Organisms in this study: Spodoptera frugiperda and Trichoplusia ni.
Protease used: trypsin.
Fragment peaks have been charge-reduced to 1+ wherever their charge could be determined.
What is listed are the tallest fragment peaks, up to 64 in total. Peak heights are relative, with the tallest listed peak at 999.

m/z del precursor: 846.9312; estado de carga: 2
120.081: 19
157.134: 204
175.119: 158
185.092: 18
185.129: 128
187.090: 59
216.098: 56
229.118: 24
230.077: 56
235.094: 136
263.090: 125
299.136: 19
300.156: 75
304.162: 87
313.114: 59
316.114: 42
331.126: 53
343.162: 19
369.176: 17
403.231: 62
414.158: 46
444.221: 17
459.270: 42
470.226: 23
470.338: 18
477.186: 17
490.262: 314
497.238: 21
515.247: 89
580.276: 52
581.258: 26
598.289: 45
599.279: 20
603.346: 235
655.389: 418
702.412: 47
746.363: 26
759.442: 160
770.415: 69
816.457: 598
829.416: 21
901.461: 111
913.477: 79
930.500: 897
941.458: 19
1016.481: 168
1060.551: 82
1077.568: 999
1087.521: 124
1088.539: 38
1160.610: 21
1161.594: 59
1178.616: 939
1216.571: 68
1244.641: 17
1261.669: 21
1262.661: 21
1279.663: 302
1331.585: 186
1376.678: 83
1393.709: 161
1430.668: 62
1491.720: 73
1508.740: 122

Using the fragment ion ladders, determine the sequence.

Precursor m/z 846.9312, charge 2+, neutral mass 1691.848 Da.

Here is the y series, read from the C-terminus and starting from water plus a proton (19.018):
y1 175.119: +156.101 = R
y2 304.162: +129.043 = E
y3 403.231: +99.069 = V
y4 490.262: +87.031 = S
y5 603.346: +113.084 = L/I
y6 702.412: +99.066 = V
y7 759.442: +57.030 = G
y8 816.457: +57.015 = G
y9 930.500: +114.043 = N
y10 1077.568: +147.068 = F
y11 1178.616: +101.048 = T
y12 1279.663: +101.047 = T
y13 1393.709: +114.046 = N
y14 1508.740: +115.031 = tentatively D
How far from the last y ion to MH+? 184.12 = a mass that would fit A + L/I

b-ion series, N-terminus onward, starting at 1.007 (a proton):
b2 185.129: +184.122 = a mass that would fit A + L/I
b3 300.156: +115.027 = tentatively D
b5 515.247: +215.091 = a mass that would fit N + T, or Q + S

Putting the steps together: [gap 184.122][gap 115.027]NTTFNGGVLSVER. This is not a full sequence. L = Leu or Ile.

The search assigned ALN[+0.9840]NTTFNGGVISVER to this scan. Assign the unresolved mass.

- AL: calculated 184.121, observed 184.122
- N[+0.9840]: calculated 115.027, observed 115.027
Peptide mass: 1691.848 Da (calculated).

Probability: 99%
Annotation: 120.08 immonium F; 157.13 a2; 175.12 y1; 185.13 b2; 216.10 int NT; 229.12 int LN[+0.9840]; 230.08 int N[+0.9840]N; 300.16 b3; 304.16 y2; 313.11 int N[+0.9840]NT-H2O; 331.13 int N[+0.9840]NT; 343.16 int LN[+0.9840]N; 403.23 y3; 490.26 y4; 497.24 b5-H2O; 515.25 b5; 598.29 b6-H2O; 603.35 y5; 702.41 y6; 746.36 y14-NH3++; 759.44 y7; 816.46 y8; 913.48 y9-NH3; 930.50 y9; 1060.55 y10-NH3; 1077.57 y10; 1160.61 y11-H2O; 1161.59 y11-NH3; 1178.62 y11; 1279.66 y12; 1376.68 y13-NH3; 1393.71 y13; 1491.72 y14-NH3; 1508.74 y14